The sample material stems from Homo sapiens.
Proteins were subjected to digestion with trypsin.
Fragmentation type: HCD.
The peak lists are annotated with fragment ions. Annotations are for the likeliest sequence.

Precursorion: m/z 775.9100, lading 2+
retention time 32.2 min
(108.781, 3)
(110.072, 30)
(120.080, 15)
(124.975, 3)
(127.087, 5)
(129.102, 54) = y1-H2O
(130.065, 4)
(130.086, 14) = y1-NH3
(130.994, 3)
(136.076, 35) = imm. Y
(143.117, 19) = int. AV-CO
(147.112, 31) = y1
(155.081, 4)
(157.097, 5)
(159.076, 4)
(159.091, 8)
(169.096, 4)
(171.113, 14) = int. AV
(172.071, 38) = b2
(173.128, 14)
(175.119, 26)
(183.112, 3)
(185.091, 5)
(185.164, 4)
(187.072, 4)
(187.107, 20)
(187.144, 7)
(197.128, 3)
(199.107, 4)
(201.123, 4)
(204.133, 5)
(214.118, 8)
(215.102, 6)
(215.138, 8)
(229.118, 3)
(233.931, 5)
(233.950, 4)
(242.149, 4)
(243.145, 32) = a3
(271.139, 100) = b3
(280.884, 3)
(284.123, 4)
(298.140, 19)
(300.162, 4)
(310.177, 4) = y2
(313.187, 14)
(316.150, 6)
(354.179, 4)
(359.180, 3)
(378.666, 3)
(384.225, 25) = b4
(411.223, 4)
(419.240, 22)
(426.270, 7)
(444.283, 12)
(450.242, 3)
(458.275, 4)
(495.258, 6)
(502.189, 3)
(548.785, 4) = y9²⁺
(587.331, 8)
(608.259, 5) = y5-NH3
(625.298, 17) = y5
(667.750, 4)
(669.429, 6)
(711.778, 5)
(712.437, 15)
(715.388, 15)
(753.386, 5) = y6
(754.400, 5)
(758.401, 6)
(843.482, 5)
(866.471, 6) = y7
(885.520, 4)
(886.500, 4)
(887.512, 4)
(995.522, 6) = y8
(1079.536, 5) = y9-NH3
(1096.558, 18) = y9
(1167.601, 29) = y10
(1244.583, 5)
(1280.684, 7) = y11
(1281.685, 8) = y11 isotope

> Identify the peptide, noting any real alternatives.
(+43.01)-GAVIATELKNNSYK
Confidence: 0.99
Runners-up: none close